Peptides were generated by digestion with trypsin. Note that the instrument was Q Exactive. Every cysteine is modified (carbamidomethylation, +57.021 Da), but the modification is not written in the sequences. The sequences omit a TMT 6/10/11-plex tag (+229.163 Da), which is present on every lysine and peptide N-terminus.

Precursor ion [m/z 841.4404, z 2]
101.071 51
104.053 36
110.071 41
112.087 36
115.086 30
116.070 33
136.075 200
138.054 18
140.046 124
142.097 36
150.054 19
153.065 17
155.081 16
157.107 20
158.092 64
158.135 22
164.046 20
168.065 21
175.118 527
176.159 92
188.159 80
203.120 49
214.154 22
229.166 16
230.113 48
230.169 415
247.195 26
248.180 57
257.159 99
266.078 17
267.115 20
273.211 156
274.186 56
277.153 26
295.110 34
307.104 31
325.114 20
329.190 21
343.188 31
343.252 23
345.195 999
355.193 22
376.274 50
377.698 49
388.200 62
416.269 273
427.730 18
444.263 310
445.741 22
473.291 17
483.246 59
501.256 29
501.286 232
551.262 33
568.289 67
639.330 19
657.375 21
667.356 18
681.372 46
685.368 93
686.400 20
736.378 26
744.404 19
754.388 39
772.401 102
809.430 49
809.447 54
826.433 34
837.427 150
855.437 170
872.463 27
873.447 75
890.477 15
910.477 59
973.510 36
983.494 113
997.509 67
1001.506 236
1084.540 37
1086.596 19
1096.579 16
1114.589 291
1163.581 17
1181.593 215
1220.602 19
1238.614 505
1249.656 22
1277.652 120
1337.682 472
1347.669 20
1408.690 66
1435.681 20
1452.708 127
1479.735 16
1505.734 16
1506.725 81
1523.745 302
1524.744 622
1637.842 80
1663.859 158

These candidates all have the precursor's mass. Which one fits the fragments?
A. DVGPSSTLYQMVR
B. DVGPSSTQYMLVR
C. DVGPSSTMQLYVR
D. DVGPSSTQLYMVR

It's D: DVGPSSTQLYMVR. In terms of matched b and y ions, the counts are 17 for A, 18 for B, 16 for C and 21 for D.

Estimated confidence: 0.99
Fragment annotation:
ion	m/z
y1	175.118
y2	274.186
y4	568.289
y5	681.372
y6	809.430
y7	910.477
y8	997.509
y9	1084.540
y10	1181.593
y11	1238.614
y12	1337.682
b1	345.195
b2	444.263
b3	501.286
b5	685.368
b6	772.401
b7	873.447
b8	1001.506
b9	1114.589
b10	1277.652
b11	1408.690
y1-H2O	157.107
y1-NH3	158.092
y2-NH3	257.159
y3-NH3	388.200
y4-NH3	551.262
y10-H2O	1163.581
y11-H2O	1220.602
b5-H2O	667.356
b6-H2O	754.388
b7-H2O	855.437
b8-H2O	983.494
b9-H2O	1096.579
a2	416.269
a3	473.291
a5	657.375
a6	744.404
a8	973.510
a9	1086.596
a10	1249.656
int GP	155.081
int TQ	230.113
int YM-CO	267.115
int LY	277.153
int YM	295.110
imm. Q	101.071
imm. M	104.053
imm. R-NH3	112.087
imm. Y	136.075
tag ion	230.169